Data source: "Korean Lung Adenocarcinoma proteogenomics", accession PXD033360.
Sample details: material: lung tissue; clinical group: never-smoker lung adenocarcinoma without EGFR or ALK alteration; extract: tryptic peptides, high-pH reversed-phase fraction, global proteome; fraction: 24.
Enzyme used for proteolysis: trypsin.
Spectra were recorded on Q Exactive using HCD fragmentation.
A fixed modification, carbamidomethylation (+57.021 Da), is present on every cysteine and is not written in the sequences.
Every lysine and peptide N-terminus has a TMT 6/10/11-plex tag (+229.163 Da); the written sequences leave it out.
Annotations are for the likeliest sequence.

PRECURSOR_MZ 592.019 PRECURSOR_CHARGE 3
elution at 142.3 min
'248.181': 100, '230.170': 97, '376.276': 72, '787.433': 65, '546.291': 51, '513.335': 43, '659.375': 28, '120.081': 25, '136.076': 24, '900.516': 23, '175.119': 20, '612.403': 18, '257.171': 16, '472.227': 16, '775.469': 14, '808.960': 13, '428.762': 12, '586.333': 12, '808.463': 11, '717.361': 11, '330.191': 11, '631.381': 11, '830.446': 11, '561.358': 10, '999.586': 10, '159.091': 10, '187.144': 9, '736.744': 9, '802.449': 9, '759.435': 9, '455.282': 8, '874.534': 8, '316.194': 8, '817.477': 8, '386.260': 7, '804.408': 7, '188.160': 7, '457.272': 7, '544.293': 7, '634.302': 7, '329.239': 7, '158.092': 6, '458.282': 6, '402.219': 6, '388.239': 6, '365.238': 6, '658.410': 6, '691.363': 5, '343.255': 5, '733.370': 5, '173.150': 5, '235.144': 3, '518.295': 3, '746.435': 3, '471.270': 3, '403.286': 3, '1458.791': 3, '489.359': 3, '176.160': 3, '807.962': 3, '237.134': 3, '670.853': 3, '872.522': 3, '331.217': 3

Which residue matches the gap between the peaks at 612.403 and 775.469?
The distance between the peaks is 163.066, which fits the residue mass of tyrosine (Y), 163.063.

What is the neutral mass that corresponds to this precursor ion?
M = (m/z − 1.00728) × 3 = 1773.035 Da.

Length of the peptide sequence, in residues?
It contains 11 residues.

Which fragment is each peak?
| m/z | ion |
|---|---|
| 376.276 | y1 +K |
| 513.335 | y2 +H |
| 257.171 | y2²⁺ |
| 612.403 | y3 +V |
| 775.469 | y4 +Y |
| 388.239 | y4²⁺ |
| 874.534 | y5 +V |
| 329.239 | b1 +V |
| 386.260 | b2 +G |
| 546.291 | b3 +C |
| 659.375 | b4 +I |
| 787.433 | b5 +Q |
| 900.516 | b6 +I |
| 999.586 | b7 +V |
| 518.295 | a3 |
| 631.381 | a4 |
| 759.435 | a5 |
| 872.522 | a6 |
| 237.134 | internal VH |
| 136.076 | imm. Y |
| 230.170 | intact tag |

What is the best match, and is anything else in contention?
VGCIQIVYVHK
Est. probability: 0.99
Also possible: n/a

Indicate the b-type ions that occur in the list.
b1, b2, b3, b4, b5, b6 and b7.

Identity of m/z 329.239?
mz=329.239; ion=b1; description=the first residue (V), charge 1+